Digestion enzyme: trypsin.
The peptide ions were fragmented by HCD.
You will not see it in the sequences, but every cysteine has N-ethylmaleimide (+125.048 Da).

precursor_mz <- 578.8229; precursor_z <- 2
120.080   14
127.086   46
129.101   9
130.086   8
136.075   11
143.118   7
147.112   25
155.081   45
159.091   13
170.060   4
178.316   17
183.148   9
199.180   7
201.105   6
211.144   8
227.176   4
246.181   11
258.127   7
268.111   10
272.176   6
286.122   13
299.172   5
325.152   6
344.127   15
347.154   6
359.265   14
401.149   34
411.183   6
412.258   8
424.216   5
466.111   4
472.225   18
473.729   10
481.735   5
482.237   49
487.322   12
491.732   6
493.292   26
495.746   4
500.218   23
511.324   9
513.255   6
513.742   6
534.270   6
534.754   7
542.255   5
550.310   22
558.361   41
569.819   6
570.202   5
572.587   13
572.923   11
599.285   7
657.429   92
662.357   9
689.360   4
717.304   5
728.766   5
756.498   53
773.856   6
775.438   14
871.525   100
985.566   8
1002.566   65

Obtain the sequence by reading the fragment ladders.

In neutral form, the 2+ precursor at m/z 578.8229 has a mass of 1155.631 Da.

y-ion ladder, read starting at the C-terminus, from H2O plus a proton (19.018):
y1 147.112: +128.094 = K
y2 246.181: +99.069 = V
y3 359.265: +113.084 = L/I
y4 487.322: +128.057 = Q
y5 558.361: +71.039 = A
y6 657.429: +99.068 = V
y7 756.498: +99.069 = V
y8 871.525: +115.027 = D
y9 1002.566: +131.041 = M
Beyond the last y ion, up to the whole peptide (MH+): 154.07 = possibly G + P (order not shown)

b series, read from the N-terminus, beginning at a proton (1.007):
b2 155.081: +154.074 = possibly G + P (order not shown)
b3 286.122: +131.041 = M
b4 401.149: +115.027 = D
b5 500.218: +99.069 = V
b6 599.285: +99.067 = V

Reading, N- to C-terminus: {154.074}MDVVAQLVK (unresolved stretches are given as masses). Leu and Ile weigh the same, so both are written L.

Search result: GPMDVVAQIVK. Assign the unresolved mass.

The gap of 154.074 is GP, calculated 154.074.
The whole peptide comes to 1155.632 Da, against 1155.631 measured.

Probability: 99%
Explained peaks: 147.112 y1, 246.181 y2, 359.265 y3, 487.322 y4, 558.361 y5, 657.429 y6, 756.498 y7, 871.525 y8, 1002.566 y9, 550.310 y10 2+, 155.081 b2, 286.122 b3, 401.149 b4, 500.218 b5, 599.285 b6, 129.101 y1-H2O, 130.086 y1-NH3, 268.111 b3-H2O, 127.086 a2, 258.127 a3, 472.225 a5, 569.819 precursor-H2O 2+, 299.172 internal-VAQ, 344.127 internal-PMD, 412.258 internal-VAQI